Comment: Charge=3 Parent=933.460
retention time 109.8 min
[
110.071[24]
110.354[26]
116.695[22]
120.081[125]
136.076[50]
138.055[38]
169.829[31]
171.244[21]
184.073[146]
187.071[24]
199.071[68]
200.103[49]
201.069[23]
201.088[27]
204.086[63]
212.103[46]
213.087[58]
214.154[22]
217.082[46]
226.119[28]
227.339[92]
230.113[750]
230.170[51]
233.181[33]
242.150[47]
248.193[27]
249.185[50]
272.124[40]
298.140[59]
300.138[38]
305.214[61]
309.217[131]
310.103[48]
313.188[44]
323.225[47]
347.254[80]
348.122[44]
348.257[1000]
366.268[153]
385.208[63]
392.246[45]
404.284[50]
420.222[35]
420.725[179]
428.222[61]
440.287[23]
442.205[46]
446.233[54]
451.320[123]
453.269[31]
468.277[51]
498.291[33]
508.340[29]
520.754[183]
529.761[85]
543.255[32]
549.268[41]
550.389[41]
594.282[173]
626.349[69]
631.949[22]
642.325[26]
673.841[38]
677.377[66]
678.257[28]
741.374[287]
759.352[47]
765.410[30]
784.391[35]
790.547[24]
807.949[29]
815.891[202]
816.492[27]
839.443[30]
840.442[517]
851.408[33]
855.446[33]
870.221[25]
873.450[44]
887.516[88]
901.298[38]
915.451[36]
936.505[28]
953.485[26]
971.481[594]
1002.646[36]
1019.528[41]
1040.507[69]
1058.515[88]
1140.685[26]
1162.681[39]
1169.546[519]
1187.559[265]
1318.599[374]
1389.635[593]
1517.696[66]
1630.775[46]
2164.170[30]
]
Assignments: y(2) +PN at 230.113, y(6) at 543.255, y(8) +LQ at 784.391, b(1) +(+304.21)-Y at 468.277, b(3) +SA at 626.349, b(4) +D at 741.374, b(5) +V at 840.442, b(6) +M at 971.481, b(7) +S at 1058.515, b(8) +E at 1187.559, b(9) +M at 1318.599, b(10) +A at 1389.635, b(11) +Q at 1517.696, b(12) +I at 1630.775, y(2)-18 at 212.103, y(2)-17 at 213.087, b(7)-18 at 1040.507, b(8)-18 at 1169.546, a(1) at 440.287, int AD at 187.071, int SE-18 at 199.071, int AQ at 200.103, int AE at 201.088, int QI-28 at 214.154, int SE at 217.082, int QI at 242.150, int AEA at 272.124, int AQI at 313.188, int MSE at 348.122, int IAEA at 385.208, Y immonium at 136.076, intact tag at 305.214
Peptide call: (+304.21)-YSADVMSEMAQIAEALLQAGANPN, 0.99
Modifications: a TMTpro tag on the N-terminus; Explained intensity: 52%; Bond coverage: 14 of 23; Precursor neutral mass: 2797.358 Da; Residues whose order the peaks leave open: S2-A3, A13-L16, L17-Q18, A19-N22, P23-N24

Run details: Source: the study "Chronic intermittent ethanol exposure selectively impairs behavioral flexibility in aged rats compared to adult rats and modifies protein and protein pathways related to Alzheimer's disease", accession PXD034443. Organism(s): Rattus norvegicus. Sample conditions: material: hippocampus; time: aged (70 weeks old at start); tmt mix: ethanol gavage and water gavage rats; fraction: 11. Proteins were cut into peptides with trypsin. MS used: Q Exactive HF.